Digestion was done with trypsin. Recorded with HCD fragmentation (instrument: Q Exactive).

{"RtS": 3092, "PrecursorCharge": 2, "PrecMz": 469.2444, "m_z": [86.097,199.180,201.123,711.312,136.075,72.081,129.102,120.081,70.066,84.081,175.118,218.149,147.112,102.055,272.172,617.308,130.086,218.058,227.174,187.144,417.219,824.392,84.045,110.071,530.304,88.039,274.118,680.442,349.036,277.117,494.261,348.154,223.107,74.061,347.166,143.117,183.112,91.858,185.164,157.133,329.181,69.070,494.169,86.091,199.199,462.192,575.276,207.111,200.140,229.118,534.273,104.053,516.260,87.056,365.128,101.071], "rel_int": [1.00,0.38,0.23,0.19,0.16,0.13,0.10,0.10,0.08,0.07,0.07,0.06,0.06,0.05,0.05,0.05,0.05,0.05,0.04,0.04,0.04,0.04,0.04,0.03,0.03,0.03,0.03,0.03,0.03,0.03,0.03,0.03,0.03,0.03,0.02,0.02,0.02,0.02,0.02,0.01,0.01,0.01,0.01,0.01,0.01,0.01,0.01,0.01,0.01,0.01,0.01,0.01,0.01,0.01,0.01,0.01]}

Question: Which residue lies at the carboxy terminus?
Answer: Lysine, i.e. K.

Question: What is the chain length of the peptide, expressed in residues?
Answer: Number of residues: 8.

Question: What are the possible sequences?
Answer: LIGC[+57.0215]FEAK
Est. probability: 99%

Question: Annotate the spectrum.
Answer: 84.045 is E-H2O immonium, 84.081 is K-NH3 immonium, 86.097 is L/I immonium, 102.055 is E immonium, 120.081 is F immonium, 129.102 is y1-H2O, 130.086 is y1-NH3, 147.112 is y1, 199.180 is a2, 200.140 is y2-H2O, 201.123 is y2-NH3, 218.058 is internal GC[+57.0215], 218.149 is y2, 227.174 is b2, 277.117 is internal FE, 329.181 is y3-H2O, 348.154 is internal FEA, 365.128 is internal GC[+57.0215]F, 494.169 is internal GC[+57.0215]FE, 494.261 is y4, 711.312 is y6, 824.392 is y7

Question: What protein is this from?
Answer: Uncharacterized protein YGL159W (YGL159W, P53110), residues 101 to 108.

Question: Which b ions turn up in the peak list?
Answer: b2.

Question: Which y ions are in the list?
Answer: y1, y2, y4, y6 and y7.